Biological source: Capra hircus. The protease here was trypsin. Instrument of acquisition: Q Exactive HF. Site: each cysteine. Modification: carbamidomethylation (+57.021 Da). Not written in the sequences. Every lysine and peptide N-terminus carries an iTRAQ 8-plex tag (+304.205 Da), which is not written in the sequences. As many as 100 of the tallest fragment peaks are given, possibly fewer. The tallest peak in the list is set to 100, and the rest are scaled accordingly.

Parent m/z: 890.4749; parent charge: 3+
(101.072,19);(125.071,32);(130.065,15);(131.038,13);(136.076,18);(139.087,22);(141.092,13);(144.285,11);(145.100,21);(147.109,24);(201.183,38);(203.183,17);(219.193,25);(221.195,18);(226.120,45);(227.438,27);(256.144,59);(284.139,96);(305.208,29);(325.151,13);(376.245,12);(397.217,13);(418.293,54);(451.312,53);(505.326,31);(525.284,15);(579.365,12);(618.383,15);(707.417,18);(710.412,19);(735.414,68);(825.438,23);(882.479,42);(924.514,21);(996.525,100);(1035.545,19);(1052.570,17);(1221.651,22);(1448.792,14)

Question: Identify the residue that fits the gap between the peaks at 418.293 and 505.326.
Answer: The difference is 87.033, which corresponds to serine (S), residue mass 87.032.

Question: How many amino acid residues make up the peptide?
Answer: Peptide length = 17 residues.

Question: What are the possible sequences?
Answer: LSTEFNPQPWIQVDMQK - almost certain

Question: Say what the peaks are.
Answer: {"imm. Q": 101.072, "internal PW-CO": 256.144, "internal PW": 284.139, "whole tag": 305.208, "b1+": 418.293, "y1+": 451.312, "b2+": 505.326, "y2+": 579.365, "a4+": 707.417, "y3+": 710.412, "b4+": 735.414, "y4+": 825.438, "b5+": 882.479, "y5+": 924.514, "b6+": 996.525, "y6-NH3+": 1035.545, "y6+": 1052.570, "b8+": 1221.651, "y9+": 1448.792}

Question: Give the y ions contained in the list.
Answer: y1, y2, y3, y4, y5, y6 and y9.